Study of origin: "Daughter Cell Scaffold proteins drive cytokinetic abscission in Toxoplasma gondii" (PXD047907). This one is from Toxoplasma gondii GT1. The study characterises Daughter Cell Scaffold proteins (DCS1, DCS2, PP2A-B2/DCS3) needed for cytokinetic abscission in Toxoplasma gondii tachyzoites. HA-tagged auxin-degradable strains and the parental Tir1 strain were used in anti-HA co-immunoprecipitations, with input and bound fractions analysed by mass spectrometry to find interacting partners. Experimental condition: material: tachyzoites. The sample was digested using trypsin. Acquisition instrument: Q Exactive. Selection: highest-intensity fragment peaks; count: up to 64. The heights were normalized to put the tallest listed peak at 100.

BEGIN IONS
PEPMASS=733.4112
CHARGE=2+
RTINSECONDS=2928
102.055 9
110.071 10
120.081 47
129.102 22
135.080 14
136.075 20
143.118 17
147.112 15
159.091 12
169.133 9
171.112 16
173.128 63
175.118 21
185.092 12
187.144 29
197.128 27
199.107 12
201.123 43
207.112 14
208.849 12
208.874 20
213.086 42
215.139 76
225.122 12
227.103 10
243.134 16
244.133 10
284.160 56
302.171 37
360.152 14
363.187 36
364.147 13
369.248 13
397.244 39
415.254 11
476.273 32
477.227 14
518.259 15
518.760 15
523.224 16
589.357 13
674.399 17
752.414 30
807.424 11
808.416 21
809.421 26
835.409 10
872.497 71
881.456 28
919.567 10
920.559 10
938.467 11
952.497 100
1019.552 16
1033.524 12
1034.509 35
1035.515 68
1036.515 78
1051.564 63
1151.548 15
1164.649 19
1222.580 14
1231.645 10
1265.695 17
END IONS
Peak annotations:
952.50	y8+
1051.56	y9+
173.13	a2+
284.16	b3-H2O+
201.12	b2+
397.24	b4-H2O+
302.17	b3+
363.19	y3+
476.27	y4+
752.41	y6+
881.46	y7+
129.10	y1-H2O+
136.08	Imm-Y
1164.65	y10+
1265.70	y11+
147.11	y1+
589.36	y5+
364.15	internal AEY
415.25	b4+
102.06	Imm-E
Best candidate: SLTLVAEYIISEK
Confidence in the match: 99%
Modified residues: none
Formula: C67H112N14O22
Error: +0.2 ppm
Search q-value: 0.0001
Source protein: Uncharacterized protein (TGGT1_221470, S7UKF9)
Residues: 512-524
Protein's organism: Toxoplasma gondii
Measured neutral mass: 1464.808 Da